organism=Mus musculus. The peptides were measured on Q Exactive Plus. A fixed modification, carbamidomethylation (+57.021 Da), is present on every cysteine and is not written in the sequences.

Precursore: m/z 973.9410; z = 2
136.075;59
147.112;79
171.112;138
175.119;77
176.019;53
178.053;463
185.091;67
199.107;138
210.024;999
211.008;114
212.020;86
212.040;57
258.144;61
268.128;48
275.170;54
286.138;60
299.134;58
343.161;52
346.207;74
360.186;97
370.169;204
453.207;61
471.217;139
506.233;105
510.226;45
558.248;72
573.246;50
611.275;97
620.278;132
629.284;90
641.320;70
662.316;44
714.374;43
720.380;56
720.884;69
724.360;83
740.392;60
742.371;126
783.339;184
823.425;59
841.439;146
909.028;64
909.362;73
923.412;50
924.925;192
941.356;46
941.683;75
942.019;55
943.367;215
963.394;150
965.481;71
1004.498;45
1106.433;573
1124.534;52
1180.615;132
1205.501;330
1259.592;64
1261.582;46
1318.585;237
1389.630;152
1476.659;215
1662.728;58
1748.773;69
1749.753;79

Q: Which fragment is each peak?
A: y1 +K (147.112), y2 +Q (275.170), y3 +A (346.207), y4 +C (506.233), y5 +N (620.278), y6 +Y (783.339), y7 +C (943.367), y8 +Y (1106.433), y9 +V (1205.501), y10 +L (1318.585), y11 +A (1389.630), y12 +S (1476.659), y15 +SGQ (1748.773), y16^2 +P (923.412), b2 +TP (199.107), b3 +S (286.138), b4 +G (343.161), b5 +Q (471.217), b6 +S (558.248), b7 +A (629.284), b8 +L (742.371), b9 +V (841.439), b10 +Y (1004.498), b3-H2O (268.128), b5-H2O (453.207), b7-H2O (611.275), b8-H2O (724.360), b9-H2O (823.425), a2 (171.112), a3 (258.144), a8 (714.374), int PS (185.091), int PSGQ (370.169), immonium Y (136.075), y15 isotope (1749.753)

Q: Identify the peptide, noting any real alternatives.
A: TPSGQSALVYCYNCAQK 99%

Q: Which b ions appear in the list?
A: b2, b3, b4, b5, b6, b7, b8, b9 and b10.

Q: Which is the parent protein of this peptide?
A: Zinc finger CCHC domain-containing protein 7 (Zcchc7, B1AX39), residues 335 to 351.